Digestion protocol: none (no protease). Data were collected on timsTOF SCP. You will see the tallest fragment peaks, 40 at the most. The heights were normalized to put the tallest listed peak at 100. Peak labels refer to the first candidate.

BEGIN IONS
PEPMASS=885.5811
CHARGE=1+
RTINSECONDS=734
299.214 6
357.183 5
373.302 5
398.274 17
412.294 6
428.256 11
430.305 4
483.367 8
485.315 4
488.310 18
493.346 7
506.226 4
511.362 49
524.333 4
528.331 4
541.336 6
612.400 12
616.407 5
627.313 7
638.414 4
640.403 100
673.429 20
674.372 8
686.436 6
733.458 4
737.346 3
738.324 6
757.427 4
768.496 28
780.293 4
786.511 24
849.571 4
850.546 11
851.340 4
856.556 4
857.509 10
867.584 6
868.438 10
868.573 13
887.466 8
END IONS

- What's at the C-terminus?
  Valine, V.

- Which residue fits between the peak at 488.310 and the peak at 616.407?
  The step is 128.097; lysine (K) has residue mass 128.095 and matches it.

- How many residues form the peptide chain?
  Peptide length = 8 residues.

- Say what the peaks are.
  488.31 = y4, 616.41 = y5, 673.43 = y6, 786.51 = y7, 398.27 = b4, 511.36 = b5, 640.40 = b6, 768.50 = b7, 493.35 = b5-H2O, 483.37 = a5, 867.58 = parent-H2O, 299.21 = LGK internal, 412.29 = LGKI internal, 428.26 = GKIE internal

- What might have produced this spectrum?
  VLGKIEKV (confident, 99%)

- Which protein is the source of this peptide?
  Lipopolysaccharide-responsive and beige-like anchor protein (LRBA, P50851), residues 137 to 144.

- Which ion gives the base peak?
  Assignment for m/z 640.403: b6, i.e. the first 6 residues (VLGKIE), charge 1+.

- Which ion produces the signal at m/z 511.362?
  The peak at m/z 511.362 comes from b5, that is, the first 5 residues (VLGKI), charge 1+.

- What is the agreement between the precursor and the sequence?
  The theoretical value, m/z 885.5768, yields a relative error of +4.9 ppm.